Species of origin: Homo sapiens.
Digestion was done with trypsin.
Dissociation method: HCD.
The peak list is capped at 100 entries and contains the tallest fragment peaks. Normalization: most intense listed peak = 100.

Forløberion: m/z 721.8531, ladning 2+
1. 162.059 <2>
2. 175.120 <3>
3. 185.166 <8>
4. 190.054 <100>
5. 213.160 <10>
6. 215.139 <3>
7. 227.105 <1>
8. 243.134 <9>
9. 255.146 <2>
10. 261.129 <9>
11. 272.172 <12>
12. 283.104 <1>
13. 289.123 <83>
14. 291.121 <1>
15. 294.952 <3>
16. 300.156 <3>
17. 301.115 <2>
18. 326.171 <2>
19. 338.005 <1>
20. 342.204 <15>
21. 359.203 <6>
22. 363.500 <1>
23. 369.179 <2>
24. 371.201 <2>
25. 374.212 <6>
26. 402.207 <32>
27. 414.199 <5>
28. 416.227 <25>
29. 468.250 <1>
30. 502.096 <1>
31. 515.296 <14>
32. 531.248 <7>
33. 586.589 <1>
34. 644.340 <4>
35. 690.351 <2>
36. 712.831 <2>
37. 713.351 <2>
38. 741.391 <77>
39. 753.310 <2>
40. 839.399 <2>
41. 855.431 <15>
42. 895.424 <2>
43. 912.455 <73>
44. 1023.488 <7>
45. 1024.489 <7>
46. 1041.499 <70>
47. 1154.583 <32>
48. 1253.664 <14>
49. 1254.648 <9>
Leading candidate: (ac)-M(ox)VLEGNPEVGSPR (confidence 0.99)
Chemical formula: C60H99N17O22S
Monoisotopic mass: 1441.6871 Da
Intensity explained: 94%
Backbone bonds with an ion: 12 of 12
Protein's organism: Homo sapiens
Observed mass: 1441.692 Da
Order taken from the database: none
Explained peaks:
175.120	y1
272.172	y2
359.203	y3
416.227	y4
515.296	y5
644.340	y6
741.391	y7
371.201	y7++
855.431	y8
912.455	y9
1041.499	y10
1154.583	y11
190.054	b1
289.123	b2
402.207	b3
531.248	b4
255.146	y2-NH3
895.424	y9-NH3
1023.488	y10-H2O
162.059	a1
261.129	a2
374.212	a3
185.166	internal VL-CO
213.160	internal VL
215.139	internal LE-CO
227.105	internal PE
243.134	internal LE
283.104	internal EGN-H2O
300.156	internal LEG
301.115	internal EGN
326.171	internal PEV
342.204	internal VLE
414.199	internal LEGN
1024.489	y10-H2O iso1